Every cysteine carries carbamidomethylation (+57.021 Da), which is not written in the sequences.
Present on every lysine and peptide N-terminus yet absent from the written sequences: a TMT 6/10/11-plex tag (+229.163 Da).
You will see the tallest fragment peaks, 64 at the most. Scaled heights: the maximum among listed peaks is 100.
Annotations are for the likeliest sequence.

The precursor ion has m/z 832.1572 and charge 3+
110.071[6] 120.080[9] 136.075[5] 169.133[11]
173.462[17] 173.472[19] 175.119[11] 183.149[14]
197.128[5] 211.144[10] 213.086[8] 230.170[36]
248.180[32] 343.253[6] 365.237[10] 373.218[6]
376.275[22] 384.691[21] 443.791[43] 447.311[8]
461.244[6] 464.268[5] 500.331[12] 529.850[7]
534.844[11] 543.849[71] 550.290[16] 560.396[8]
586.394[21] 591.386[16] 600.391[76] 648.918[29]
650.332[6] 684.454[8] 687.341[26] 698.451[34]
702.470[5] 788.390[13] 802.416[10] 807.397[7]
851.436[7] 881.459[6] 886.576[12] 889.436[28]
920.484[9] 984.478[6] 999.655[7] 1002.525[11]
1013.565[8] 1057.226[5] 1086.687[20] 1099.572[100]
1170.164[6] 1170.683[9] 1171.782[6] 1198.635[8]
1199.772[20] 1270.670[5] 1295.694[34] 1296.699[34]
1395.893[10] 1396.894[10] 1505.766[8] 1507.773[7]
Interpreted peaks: int PV-CO = 169.133 | y1 = 175.119 | int LP-CO = 183.149 | int PV = 197.128 | int LP = 211.144 | cleaved tag = 230.170 | b4++ = 443.791 | y4 = 461.244 | b5++ = 500.331 | b6-H2O++ = 534.844 | b6++ = 543.849 | y10++ = 550.290 | b7-H2O++ = 591.386 | b7++ = 600.391 | b8++ = 648.918 | y6 = 687.341 | b9++ = 698.451 | y7 = 788.390 | b4 = 886.576 | y8 = 889.436 | b5 = 999.655 | y9 = 1002.525 | b6 = 1086.687 | y10 = 1099.572 | a7 = 1171.782 | y11 = 1198.635 | b7 = 1199.772 | y12 = 1295.694 | y12 isotope = 1296.699 | b9 = 1395.893 | b9 isotope = 1396.894
Match: AKLDLSLPVPLTTPETANR
Confidence: almost certain
Modified residues: only the fixed ones; Mass error: -3.0 ppm; Explained intensity: 70%; Precursor neutral mass: 2493.450 Da

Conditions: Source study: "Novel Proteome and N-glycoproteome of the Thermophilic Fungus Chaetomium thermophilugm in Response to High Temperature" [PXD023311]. Organism of origin: Thermochaetoides thermophila. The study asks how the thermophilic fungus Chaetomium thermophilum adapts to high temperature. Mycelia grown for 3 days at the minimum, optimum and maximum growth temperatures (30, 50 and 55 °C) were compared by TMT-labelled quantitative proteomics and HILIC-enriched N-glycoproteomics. Cleavage enzyme: trypsin. Instrument = Q Exactive Plus; fragmentation = HCD.